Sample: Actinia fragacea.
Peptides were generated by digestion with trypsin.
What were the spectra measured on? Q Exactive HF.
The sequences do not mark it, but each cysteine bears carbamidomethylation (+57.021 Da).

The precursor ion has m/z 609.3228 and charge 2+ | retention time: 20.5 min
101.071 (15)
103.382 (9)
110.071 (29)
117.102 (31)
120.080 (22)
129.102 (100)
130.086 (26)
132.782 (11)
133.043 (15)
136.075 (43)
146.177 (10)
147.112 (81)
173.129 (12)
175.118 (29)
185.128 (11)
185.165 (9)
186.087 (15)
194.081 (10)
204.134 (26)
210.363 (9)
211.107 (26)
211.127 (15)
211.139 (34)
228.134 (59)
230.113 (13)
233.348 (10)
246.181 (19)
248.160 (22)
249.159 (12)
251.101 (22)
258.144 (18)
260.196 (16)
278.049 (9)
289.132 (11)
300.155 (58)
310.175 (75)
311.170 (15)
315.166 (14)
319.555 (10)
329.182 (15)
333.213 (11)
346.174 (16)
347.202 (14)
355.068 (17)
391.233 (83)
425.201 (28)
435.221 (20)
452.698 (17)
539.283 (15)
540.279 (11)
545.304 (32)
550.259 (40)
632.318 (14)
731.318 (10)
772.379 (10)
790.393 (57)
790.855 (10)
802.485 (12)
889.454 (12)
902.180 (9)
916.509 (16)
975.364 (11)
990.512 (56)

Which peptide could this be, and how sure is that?
VQTVGTEQDIK, 0.99

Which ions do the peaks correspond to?
101.071 -> Imm-Q; 129.102 -> y1-18; 130.086 -> y1-17; 147.112 -> y1; 211.107 -> b2-17; 228.134 -> b2; 258.144 -> int. TVG; 260.196 -> y2; 311.170 -> b3-18; 329.182 -> b3; 632.318 -> y5; 772.379 -> y7-18; 790.393 -> y7; 889.454 -> y8; 990.512 -> y9

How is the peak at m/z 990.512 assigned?
Peak at m/z 990.512, assigned y9: the last 9 residues (TVGTEQDIK), charge 1+.

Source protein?
MAM and LDL-receptor class A domain-containing protein 2-like (LOC116289314, A0A6P8HHH5, Actinia tenebrosa), residues 670 to 680.

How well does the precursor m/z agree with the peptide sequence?
By calculation the m/z is 609.3222, which means an error of +0.9 ppm.